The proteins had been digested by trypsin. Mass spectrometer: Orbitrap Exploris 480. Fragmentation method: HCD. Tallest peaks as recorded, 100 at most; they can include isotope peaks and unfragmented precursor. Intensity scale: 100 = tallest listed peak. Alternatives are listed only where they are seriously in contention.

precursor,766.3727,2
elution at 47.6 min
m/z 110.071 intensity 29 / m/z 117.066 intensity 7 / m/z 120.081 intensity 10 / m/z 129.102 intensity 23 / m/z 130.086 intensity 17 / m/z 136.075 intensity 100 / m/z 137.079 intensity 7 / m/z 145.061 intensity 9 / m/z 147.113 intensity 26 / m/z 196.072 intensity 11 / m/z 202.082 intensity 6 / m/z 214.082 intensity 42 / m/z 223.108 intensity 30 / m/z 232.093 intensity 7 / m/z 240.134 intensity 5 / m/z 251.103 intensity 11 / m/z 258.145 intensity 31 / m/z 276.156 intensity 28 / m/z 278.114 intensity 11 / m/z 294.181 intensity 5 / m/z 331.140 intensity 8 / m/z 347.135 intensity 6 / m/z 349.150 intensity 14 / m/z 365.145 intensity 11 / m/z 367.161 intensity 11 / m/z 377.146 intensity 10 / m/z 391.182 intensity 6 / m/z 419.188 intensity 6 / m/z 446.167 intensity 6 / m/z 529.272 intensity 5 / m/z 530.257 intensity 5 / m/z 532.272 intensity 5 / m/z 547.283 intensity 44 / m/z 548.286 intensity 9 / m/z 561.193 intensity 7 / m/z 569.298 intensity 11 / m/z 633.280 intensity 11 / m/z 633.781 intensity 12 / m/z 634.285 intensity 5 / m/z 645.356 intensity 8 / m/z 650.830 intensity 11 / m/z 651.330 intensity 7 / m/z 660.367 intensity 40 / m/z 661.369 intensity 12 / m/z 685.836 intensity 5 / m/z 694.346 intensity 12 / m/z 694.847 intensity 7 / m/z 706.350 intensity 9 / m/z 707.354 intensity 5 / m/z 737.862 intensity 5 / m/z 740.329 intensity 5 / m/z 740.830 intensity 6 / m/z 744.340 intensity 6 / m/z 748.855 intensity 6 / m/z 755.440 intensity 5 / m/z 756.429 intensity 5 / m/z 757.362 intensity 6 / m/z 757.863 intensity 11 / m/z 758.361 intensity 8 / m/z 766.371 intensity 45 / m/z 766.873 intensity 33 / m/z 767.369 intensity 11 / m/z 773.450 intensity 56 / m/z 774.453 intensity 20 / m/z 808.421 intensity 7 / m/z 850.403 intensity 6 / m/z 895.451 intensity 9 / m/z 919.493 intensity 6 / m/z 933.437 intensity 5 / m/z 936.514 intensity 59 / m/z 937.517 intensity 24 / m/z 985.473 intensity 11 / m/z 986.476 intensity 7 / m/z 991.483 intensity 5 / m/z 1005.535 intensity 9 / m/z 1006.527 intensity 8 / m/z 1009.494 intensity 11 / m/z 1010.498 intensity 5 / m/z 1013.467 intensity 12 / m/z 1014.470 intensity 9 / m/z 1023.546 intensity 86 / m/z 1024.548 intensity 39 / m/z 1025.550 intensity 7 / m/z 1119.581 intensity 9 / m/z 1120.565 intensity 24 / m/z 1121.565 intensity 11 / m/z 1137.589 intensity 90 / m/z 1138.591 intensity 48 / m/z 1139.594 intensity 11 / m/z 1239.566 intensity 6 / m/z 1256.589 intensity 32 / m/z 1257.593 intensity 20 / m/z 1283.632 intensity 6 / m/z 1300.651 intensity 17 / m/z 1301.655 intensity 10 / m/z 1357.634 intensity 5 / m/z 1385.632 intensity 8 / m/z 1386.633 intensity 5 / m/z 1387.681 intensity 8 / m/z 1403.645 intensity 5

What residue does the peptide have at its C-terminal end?
K, that is, lysine.

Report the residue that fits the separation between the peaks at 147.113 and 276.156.
The spacing comes out at 129.043. That corresponds to glutamate (E), residue mass 129.043.

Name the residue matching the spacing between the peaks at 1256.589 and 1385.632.
It works out to 129.043, which fits glutamate (E) (residue mass 129.043).

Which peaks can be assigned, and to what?
147.113 = y1+ +K | 276.156 = y2+ +E | 391.182 = y3+ +D | 547.283 = y4+ +R | 660.367 = y5+ +I | 773.450 = y6+ +L | 936.514 = y7+ +Y | 1023.546 = y8+ +S | 1137.589 = y9+ +N | 569.298 = y9++ | 1300.651 = y10+ +Y | 650.830 = y10++ | 1387.681 = y11+ +S | 694.346 = y11++ | 737.862 = y12++ +S | 145.061 = b2+ +GS | 232.093 = b3+ +S | 1256.589 = b11+ | 1385.632 = b12+ +E | 129.102 = y1-H2O+ | 130.086 = y1-NH3+ | 258.145 = y2-H2O+ | 529.272 = y4-H2O+ | 530.257 = y4-NH3+ | 755.440 = y6-H2O+ | 756.429 = y6-NH3+ | 919.493 = y7-NH3+ | 1005.535 = y8-H2O+ | 1006.527 = y8-NH3+ | 1119.581 = y9-H2O+ | 1120.565 = y9-NH3+ | 1283.632 = y10-NH3+ | 685.836 = y11-NH3++ | 214.082 = b3-H2O+ | 377.146 = b4-H2O+ | 1239.566 = b11-NH3+ | 117.066 = a2+ | 1357.634 = a12+ | 757.362 = precursor-H2O++ | 757.863 = precursor-NH3++ | 766.371 = precursor++ | 202.082 = int(NS) | 223.108 = int(SY-CO) | 251.103 = int(SY) | 278.114 = int(YN) | 347.135 = int(SYN-H2O) | 365.145 = int(SYN) | 136.075 = immonium Y | 137.079 = immonium Y M+1 | 548.286 = y4+ M+1 | 651.330 = y10++ M+1 | 661.369 = y5+ M+1 | 694.847 = y11++ M+1 | 758.361 = precursor-NH3++ M+1 | 766.873 = precursor++ M+1 | 767.369 = precursor++ M+2 | 774.453 = y6+ M+1 | 937.517 = y7+ M+1 | 1024.548 = y8+ M+1 | 1025.550 = y8+ M+2 | 1121.565 = y9-NH3+ M+1 | 1138.591 = y9+ M+1 | 1139.594 = y9+ M+2 | 1257.593 = b11+ M+1 | 1301.655 = y10+ M+1 | 1386.633 = b12+ M+1

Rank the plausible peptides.
GSSYNSYLIRDEK [99%]

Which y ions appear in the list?
y1, y2, y3, y4, y5, y6, y7, y8, y9, y10, y11 and y12.

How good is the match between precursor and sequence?
The calculated m/z equals 766.3730; accordingly, the error equals -0.4 ppm.

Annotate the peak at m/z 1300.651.
It is y10+ at m/z 1300.651: the last 10 residues (YNSYLIRDEK), charge 1+.

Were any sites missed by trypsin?
Yes, 1: after R10.